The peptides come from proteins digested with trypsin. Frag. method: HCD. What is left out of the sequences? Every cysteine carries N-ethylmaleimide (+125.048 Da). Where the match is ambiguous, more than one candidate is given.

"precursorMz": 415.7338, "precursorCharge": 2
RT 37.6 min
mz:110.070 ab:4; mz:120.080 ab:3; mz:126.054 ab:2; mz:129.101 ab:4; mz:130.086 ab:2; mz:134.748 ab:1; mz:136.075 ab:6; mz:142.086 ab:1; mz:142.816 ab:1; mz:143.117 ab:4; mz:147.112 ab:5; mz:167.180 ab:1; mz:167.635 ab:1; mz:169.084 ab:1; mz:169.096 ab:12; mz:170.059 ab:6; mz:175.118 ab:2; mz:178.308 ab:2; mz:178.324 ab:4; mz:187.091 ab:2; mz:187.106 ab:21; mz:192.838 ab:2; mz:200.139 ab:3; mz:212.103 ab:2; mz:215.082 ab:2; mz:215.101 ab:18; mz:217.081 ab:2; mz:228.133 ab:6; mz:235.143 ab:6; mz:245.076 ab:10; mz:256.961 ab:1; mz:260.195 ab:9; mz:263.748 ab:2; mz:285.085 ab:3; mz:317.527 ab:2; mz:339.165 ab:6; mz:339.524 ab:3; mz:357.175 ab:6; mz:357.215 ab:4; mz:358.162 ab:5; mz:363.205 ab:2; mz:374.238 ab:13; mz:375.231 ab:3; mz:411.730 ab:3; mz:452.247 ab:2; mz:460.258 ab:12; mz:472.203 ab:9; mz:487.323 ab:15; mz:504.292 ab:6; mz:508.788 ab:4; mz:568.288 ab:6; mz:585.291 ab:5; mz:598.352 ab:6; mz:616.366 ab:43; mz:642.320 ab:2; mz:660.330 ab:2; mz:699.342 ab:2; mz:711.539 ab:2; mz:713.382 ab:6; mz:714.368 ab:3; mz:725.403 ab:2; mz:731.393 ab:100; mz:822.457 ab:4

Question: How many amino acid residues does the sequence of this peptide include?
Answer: 7 amino acid residues.

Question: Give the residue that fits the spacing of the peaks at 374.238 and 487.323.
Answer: Observed difference: 113.085. Matching residue: leucine or isoleucine (L/I). Residue mass: 113.084.

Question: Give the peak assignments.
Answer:
* 129.101 = y1-H2O
* 130.086 = y1-NH3
* 147.112 = y1
* 187.106 = a2
* 200.139 = internal-LN-CO
* 215.101 = b2
* 217.081 = internal-DE-CO
* 228.133 = internal-LN
* 245.076 = internal-DE
* 260.195 = y2
* 339.165 = internal-ELN-H2O
* 357.175 = internal-ELN
* 357.215 = y3-NH3
* 358.162 = internal-DEL
* 374.238 = y3
* 472.203 = internal-DELN
* 487.323 = y4
* 598.352 = y5-H2O
* 616.366 = y5
* 713.382 = y6-H2O
* 714.368 = y6-NH3
* 731.393 = y6

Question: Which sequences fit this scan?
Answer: VDELNLK
Certainty: confident
Alternatives: none

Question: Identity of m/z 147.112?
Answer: m/z 147.112 is y1: the last residue (K), charge 1+.

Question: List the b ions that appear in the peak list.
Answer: b2.

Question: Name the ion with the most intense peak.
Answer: The ion y6 accounts for m/z 731.393: the last 6 residues (DELNLK), charge 1+.